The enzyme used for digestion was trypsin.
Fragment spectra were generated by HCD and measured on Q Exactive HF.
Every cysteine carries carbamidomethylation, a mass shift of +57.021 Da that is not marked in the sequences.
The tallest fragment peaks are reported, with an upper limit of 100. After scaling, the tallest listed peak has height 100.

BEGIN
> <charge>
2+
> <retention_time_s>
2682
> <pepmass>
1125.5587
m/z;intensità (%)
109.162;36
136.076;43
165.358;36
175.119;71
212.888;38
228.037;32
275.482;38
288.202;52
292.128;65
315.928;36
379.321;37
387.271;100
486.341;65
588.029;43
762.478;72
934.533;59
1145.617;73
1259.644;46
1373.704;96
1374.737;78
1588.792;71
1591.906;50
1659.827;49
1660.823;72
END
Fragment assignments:
136.076,Y immonium
175.119,y1
288.202,y2
292.128,b3
387.271,y3
486.341,y4
762.478,y6
934.533,y8
1145.617,y10
1259.644,y12
1373.704,y13
1588.792,y15
1659.827,y16
1660.823,y16 iso1
Likeliest peptide: YAGLGEASQNGGPNGDLYVVIR - very high
PTMs: none
Monoisotopic mass: 2249.1077 Da
Precursor error: -2.1 ppm
Matched intensity: 69%
Bonds covered: 12 of 21